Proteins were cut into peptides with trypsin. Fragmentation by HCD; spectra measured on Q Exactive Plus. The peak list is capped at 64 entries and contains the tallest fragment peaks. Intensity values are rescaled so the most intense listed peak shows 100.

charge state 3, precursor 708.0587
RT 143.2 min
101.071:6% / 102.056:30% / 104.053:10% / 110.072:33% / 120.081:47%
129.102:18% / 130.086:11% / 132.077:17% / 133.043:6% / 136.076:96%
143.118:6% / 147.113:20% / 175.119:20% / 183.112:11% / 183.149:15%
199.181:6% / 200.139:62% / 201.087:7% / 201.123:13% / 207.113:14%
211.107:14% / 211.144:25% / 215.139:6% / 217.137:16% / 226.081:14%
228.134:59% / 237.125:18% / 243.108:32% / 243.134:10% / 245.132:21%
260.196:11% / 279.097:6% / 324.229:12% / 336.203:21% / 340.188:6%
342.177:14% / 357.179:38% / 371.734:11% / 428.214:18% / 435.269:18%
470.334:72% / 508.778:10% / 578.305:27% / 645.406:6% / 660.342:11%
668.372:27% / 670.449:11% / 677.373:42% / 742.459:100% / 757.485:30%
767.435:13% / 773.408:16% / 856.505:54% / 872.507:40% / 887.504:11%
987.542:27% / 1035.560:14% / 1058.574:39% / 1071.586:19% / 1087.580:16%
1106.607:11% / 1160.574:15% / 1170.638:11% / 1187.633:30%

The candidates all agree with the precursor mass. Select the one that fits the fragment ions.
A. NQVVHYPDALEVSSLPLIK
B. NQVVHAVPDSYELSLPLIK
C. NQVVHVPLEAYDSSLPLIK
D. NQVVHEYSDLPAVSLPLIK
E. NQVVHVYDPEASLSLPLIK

Answer: C
Matched b and y fragment ions: 8 for A, 7 for B, 15 for C, 7 for D and 8 for E.

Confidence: very high, 99%
Identified fragments: imm(Q) 101.07, imm(E) 102.06, imm(H) 110.07, y1-H2O 129.10, y1-NH3 130.09, imm(Y) 136.08, y1 147.11, b2-NH3 226.08, b2 243.11, y2 260.20, int(LPL) 324.23, int(VVH) 336.20, int(PLE) 340.19, b3 342.18, y4 470.33, b9²⁺ 508.78, b5 578.31, b6-NH3 660.34, y6 670.45, b6 677.37, y7 757.49, y8 872.51, b8 887.50, y9 1035.56, b10 1087.58, y10 1106.61
Looks chimeric with: NLEAMNPPLFLR (2+, m/z 707.88): y1 175.12, b2 228.13, b3 357.18, b4 428.21, y3 435.27, y5 645.41, y6 742.46, y7 856.51, y8 987.54, y9 1058.57